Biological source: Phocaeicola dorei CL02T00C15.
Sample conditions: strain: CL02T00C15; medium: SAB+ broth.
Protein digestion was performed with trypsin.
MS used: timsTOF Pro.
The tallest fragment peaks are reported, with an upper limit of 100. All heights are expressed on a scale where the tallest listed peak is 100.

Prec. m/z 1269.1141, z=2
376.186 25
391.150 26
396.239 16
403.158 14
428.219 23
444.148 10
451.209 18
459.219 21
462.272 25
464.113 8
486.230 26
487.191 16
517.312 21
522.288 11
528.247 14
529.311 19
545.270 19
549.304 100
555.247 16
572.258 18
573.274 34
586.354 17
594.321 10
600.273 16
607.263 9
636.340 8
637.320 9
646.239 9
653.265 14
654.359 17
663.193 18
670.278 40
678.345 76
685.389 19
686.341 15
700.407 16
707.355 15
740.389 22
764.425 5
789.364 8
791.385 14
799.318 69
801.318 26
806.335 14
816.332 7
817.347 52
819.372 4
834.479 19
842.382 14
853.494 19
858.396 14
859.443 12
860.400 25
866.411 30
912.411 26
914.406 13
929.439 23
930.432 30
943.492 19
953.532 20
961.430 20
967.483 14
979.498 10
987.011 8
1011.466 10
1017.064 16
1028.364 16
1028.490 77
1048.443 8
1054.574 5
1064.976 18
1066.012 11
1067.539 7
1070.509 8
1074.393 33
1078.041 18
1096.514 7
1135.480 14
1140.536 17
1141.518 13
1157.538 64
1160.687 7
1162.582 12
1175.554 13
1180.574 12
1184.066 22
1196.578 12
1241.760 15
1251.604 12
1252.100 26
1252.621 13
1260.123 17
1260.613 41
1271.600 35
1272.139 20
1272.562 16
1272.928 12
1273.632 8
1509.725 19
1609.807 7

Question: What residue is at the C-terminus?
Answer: Lysine (K)

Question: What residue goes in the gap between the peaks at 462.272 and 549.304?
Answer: Measured gap 87.032 versus residue mass 87.032: a match to serine (S).

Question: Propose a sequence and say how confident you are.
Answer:
  AVSNSNNEIVEISNSLGMESAMLK	0.99

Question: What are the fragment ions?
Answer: y4 (462.272), y5 +S (549.304), y6 +E (678.345), y8 +GM (866.411), y9 +L (979.498), y11 +NS (1180.574), y14 +EIS (1509.725), y21^2 (1140.536), y22^2 +S (1184.066), b5 (459.219), b6 +N (573.274), b8 +NE (816.332), b9 +I (929.439), b10 +V (1028.490), b11 +E (1157.538), y7-18 (791.385), y11-18 (1162.582), y22-17^2 (1175.554), b6-18 (555.247), b7-17 (670.278), b8-17 (799.318), b9-17 (912.411), b10-17 (1011.466), b12-18 (1252.621), a6 (545.270), prec-18^2 (1260.123), prec-17^2 (1260.613), internal SNSN (403.158)

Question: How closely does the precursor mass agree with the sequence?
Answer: Calculation gives m/z 1269.1147, hence an error of -0.5 ppm.

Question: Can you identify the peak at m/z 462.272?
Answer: m/z 462.272 corresponds to y4, i.e. the last 4 residues (AMLK), charge 1+.

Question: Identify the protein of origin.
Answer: DUF4270 domain-containing protein (E1J06_08675, A0AAX2R3G6), residues 435 to 458 (shared; other genes: 4).